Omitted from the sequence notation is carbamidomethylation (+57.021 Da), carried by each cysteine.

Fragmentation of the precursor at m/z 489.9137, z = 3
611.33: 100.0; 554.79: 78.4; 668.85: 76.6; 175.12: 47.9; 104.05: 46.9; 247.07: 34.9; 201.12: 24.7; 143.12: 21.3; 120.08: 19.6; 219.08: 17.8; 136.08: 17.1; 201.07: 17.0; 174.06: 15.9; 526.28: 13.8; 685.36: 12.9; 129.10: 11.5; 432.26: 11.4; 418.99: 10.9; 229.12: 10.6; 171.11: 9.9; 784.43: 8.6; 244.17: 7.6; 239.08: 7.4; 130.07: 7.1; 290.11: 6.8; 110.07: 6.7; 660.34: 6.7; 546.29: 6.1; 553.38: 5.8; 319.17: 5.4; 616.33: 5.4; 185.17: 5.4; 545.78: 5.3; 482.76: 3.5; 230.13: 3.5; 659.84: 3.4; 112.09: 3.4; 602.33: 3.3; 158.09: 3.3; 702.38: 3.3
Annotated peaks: y1 +R at 175.12, y7++ at 482.76, y8++ +S at 526.28, y9++ +G at 554.79, y10++ +L at 611.33, y11++ +D at 668.85, b2 +MD at 247.07, y1-NH3 at 158.09, y5-NH3 at 685.36, y6-NH3 at 784.43, y9-H2O++ at 545.78, y10-H2O++ at 602.33, y11-H2O++ at 659.84, a2 at 219.08, int LG-CO at 143.12, int LG at 171.11, int DL-CO at 201.12, int DL at 229.12, imm(M) at 104.05, imm(R-NH3) at 112.09, imm(Y) at 136.08, y9-H2O++ iso1 at 546.29
Peptide matches:
1. MDLGSYVEELRR (prob. 99%)
PTMs: none
Intensity explained: 78%
Cleavages seen: 6 of 11
Source protein: Uncharacterized protein (FRAAL3216, Q0RKU5)
Position in protein: 1-12
Residues whose order the peaks leave open: Y6-R11

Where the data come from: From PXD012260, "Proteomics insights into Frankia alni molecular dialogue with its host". Species: Frankia alni ACN14a. Experimental condition: strain: ACN14a. Proteolytic enzyme: trypsin. Spectra from Q Exactive.